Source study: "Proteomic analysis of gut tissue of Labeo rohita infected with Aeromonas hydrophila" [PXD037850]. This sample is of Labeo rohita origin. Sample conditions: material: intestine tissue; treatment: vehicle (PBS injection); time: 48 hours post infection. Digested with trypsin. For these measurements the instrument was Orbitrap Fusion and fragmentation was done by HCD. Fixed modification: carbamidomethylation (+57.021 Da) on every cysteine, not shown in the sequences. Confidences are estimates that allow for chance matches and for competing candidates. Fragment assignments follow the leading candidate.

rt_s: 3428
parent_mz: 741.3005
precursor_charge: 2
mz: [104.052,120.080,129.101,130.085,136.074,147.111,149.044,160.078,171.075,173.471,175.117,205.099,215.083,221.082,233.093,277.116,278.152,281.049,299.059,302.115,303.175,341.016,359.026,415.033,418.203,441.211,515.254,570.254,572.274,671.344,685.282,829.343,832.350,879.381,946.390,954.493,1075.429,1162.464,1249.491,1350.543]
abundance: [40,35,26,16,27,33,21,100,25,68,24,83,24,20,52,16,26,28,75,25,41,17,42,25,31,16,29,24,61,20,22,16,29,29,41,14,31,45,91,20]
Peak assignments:
mz,ion
147.111,y(1)
278.152,y(2)
441.211,y(3)
570.254,y(4)
685.282,y(5)
832.350,y(6)
946.390,y(7)
1075.429,y(8)
1162.464,y(9)
1249.491,y(10)
1350.543,y(11)
233.093,b(2)
129.101,y(1)-H2O
130.085,y(1)-NH3
215.083,b(2)-H2O
302.115,b(3)-H2O
205.099,a(2)
104.052,Imm-M
120.080,Imm-F
136.074,Imm-Y
Best match: MTSSENFDEYMK (99%)
Modified residues: none
Formula: C62H92N14O24S2
Theoretical neutral mass: 1480.5850 Da
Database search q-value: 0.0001
Taxon: Labeo rohita
Observed mass: 1480.586 Da
Residues whose order the peaks leave open: none